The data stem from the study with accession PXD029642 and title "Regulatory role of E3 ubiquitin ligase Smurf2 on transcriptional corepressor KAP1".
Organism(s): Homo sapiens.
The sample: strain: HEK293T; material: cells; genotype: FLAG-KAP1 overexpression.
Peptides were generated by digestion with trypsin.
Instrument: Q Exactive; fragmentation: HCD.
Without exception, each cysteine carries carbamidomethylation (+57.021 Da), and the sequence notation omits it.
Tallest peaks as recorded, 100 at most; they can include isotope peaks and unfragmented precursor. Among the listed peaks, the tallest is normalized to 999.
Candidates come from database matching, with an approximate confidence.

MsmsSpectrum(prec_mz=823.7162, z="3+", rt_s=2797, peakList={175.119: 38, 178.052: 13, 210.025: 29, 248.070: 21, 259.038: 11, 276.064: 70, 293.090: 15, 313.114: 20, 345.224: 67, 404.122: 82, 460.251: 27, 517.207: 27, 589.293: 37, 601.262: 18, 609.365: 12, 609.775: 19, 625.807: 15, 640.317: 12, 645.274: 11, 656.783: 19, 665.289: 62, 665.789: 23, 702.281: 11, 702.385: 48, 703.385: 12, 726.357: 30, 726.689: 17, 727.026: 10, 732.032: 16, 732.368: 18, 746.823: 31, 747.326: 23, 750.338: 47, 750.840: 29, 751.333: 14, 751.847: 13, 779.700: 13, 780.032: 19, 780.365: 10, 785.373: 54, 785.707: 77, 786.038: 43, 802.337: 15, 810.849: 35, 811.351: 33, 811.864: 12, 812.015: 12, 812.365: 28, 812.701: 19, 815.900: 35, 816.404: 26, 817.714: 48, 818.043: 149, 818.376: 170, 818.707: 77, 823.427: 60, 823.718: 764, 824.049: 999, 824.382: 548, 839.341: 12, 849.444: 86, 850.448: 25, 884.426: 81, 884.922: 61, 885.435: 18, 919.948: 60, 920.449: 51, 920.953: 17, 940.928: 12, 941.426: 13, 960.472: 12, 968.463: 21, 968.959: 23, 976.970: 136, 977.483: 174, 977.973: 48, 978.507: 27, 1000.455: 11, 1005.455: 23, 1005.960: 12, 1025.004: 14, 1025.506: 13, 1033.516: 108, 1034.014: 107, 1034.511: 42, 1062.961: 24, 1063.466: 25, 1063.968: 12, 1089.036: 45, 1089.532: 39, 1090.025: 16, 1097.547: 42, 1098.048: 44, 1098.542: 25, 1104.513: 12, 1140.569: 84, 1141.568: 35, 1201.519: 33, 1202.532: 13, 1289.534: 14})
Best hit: DCQLNAHKD(-h2o)HQYQFLEDAVR (high)
Modified residues: dehydration on D9 | Elemental formula: C106H157N33O34S | Monoisotopic mass: 2468.1291 Da | Intensity explained: 87% | From protein: Transcription intermediary factor 1-beta (TRIM28, Q13263) | Residues: 231-250 | Taxon: Homo sapiens | Order taken from the database: K8-H10, A18-V19
Fragment assignments:
175.119,y(1)
248.070,a(2)
276.064,b(2)
345.224,y(3)
404.122,b(3)
460.251,y(4)
517.207,b(4)
589.293,y(5)
601.262,b(10)²⁺
625.807,y(10)-H2O²⁺
656.783,b(11)-NH3²⁺
665.289,b(11)²⁺
665.789,b(11)²⁺ isotope
702.281,b(6)
702.385,y(6)
703.385,y(6) isotope
732.032,y(18)³⁺
732.368,y(18)³⁺ isotope
746.823,b(12)²⁺
747.326,b(12)²⁺ isotope
785.373,y(19)³⁺
785.707,y(19)³⁺ isotope
786.038,y(19)³⁺ 2nd isotope
802.337,b(13)-NH3²⁺
810.849,b(13)²⁺
811.351,a(7)
815.900,y(13)²⁺
816.404,y(13)²⁺ isotope
817.714,parent-H2O³⁺
818.043,parent-NH3³⁺
818.376,parent-NH3³⁺ isotope
818.707,parent-NH3³⁺ 2nd isotope
823.718,parent³⁺
824.049,parent³⁺ isotope
824.382,parent³⁺ 2nd isotope
839.341,b(7)
849.444,y(7)
850.448,y(7) isotope
884.426,y(14)²⁺
884.922,y(14)²⁺ isotope
919.948,y(15)²⁺
920.449,y(15)²⁺ isotope
920.953,y(15)²⁺ 2nd isotope
940.928,b(15)²⁺
941.426,b(15)²⁺ isotope
960.472,y(8)-NH3
968.463,y(16)-NH3²⁺
968.959,y(16)-NH3²⁺ isotope
976.970,y(16)²⁺
1005.455,b(16)²⁺
1005.960,b(16)²⁺ isotope
1025.004,y(17)-NH3²⁺
1025.506,y(17)-NH3²⁺ isotope
1033.516,y(17)²⁺
1034.014,y(17)²⁺ isotope
1034.511,y(17)²⁺ 2nd isotope
1062.961,b(17)²⁺
1063.466,b(17)²⁺ isotope
1063.968,b(17)²⁺ 2nd isotope
1089.036,y(18)-NH3²⁺
1089.532,y(18)-NH3²⁺ isotope
1090.025,y(18)-NH3²⁺ 2nd isotope
1097.547,y(18)²⁺
1098.048,y(18)²⁺ isotope
1098.542,y(18)²⁺ 2nd isotope
1140.569,y(9)
1141.568,y(9) isotope
1201.519,b(10)
1202.532,b(10) isotope